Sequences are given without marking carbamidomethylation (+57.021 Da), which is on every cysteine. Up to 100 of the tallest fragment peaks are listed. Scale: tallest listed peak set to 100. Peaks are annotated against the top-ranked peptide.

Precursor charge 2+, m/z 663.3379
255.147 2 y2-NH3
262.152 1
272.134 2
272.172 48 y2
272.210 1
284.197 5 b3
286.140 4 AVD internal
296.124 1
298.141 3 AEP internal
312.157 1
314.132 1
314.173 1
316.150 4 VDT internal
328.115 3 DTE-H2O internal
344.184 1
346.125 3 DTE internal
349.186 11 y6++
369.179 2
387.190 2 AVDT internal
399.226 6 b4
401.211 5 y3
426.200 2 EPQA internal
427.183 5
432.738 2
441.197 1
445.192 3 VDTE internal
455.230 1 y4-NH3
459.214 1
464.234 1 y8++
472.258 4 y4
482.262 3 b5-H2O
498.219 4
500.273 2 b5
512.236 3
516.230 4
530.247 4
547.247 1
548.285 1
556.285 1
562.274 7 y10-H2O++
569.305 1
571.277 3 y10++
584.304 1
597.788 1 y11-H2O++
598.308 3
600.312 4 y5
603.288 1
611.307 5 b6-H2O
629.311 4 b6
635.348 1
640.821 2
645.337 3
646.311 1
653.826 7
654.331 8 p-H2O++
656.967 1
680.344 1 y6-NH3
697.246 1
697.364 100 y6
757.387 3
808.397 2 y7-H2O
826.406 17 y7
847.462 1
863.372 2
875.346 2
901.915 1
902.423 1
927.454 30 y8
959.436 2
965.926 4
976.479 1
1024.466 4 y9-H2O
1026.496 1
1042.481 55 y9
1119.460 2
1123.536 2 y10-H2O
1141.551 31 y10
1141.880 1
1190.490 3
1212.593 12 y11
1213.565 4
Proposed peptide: IAVDTEPQAEPR 99%
PTMs: none | Elemental formula: C56H92N16O21 | Cleavages seen: 10 of 11 | Source protein: Acetyl-coenzyme A carboxylase carboxyl transferase subunit beta (accD, Q1D8V2) | Location: 10-21 | Neutral mass: 1324.661 Da

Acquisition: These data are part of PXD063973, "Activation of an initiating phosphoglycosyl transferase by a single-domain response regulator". Origin (species): Myxococcus xanthus DK 1622. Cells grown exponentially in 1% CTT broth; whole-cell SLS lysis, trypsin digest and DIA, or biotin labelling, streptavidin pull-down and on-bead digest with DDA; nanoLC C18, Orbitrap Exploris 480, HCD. Recorded for this sample: strain: DK1622 background; material: cells. Proteins were digested with trypsin. Instrument = Orbitrap Exploris 480; fragmentation = HCD.